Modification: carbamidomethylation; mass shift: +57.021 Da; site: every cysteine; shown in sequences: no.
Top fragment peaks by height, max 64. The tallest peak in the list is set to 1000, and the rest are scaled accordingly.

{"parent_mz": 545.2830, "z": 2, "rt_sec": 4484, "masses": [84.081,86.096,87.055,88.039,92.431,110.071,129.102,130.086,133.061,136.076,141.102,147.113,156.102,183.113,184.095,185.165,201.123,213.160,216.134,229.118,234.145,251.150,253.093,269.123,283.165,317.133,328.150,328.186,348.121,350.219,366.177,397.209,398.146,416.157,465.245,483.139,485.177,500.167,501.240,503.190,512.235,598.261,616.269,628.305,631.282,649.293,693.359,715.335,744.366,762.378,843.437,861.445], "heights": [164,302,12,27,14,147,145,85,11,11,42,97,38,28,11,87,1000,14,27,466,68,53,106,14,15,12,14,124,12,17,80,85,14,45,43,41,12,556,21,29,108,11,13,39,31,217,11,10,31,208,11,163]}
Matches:
- DIVLHDYSK - 99%
Calculated monoisotopic mass: 1088.5502 Da
Share of listed intensity explained: 81%
Cleavages seen: 7 of 8
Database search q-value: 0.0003
Measured neutral mass: 1088.551 Da
Order taken from the database: D1-I2
Matched peaks:
84.081: K-NH3 immonium
86.096: L/I immonium
88.039: a1
110.071: H immonium
129.102: y1-H2O
130.086: y1-NH3
136.076: Y immonium
147.113: y1
185.165: int(IV-CO)
201.123: a2
213.160: int(IV)
216.134: y2-H2O
229.118: b2
234.145: y2
251.150: int(LH)
253.093: int(HD)
328.186: b3
350.219: int(VLH)
366.177: int(LHD)
397.209: y3
416.157: int(HDY)
465.245: int(VLHD)
503.190: int(HDYS)
512.235: y4
631.282: y5-H2O
649.293: y5
693.359: b6
744.366: y6-H2O
762.378: y6
843.437: y7-H2O
861.445: y7

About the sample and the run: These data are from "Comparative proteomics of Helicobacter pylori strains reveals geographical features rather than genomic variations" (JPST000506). Recorded for this sample: organism: Helicobacter pylori. Proteolysis: trypsin.